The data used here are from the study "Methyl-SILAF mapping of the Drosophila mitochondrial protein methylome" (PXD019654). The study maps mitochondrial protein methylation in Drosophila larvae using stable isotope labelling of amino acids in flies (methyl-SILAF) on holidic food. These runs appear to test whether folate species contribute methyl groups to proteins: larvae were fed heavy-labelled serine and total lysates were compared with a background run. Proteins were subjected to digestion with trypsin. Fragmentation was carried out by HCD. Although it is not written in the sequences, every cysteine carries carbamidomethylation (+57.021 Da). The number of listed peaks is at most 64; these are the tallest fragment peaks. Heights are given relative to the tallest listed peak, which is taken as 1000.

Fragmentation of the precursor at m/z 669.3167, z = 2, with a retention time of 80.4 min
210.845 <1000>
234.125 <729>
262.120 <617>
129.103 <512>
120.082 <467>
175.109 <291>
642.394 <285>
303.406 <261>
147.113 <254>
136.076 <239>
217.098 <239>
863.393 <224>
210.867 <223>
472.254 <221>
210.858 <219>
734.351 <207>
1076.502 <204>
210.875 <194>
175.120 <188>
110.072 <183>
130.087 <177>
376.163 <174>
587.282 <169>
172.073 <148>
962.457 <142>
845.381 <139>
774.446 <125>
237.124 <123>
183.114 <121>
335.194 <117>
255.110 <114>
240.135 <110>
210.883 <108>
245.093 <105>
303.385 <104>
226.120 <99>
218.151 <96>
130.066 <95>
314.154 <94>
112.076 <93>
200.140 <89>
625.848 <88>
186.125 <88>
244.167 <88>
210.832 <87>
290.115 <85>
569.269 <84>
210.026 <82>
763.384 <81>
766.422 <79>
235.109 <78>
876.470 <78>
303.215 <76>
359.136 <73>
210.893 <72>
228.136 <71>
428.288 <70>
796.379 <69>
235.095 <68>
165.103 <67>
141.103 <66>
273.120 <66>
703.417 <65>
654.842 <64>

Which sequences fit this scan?
NFNVEFN[+0.9840]HSTK (99%)

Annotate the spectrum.
147.113 -> y1, 335.194 -> y3, 472.254 -> y4, 587.282 -> y5, 734.351 -> y6, 863.393 -> y7, 962.457 -> y8, 1076.502 -> y9, 262.120 -> b2, 376.163 -> b3, 129.103 -> y1-H2O, 130.087 -> y1-NH3, 569.269 -> y5-H2O, 845.381 -> y7-H2O, 245.093 -> b2-NH3, 359.136 -> b3-NH3, 234.125 -> a2, 110.072 -> H immonium, 120.082 -> F immonium

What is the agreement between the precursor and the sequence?
Error +10.5 ppm vs. calculated m/z 669.3097.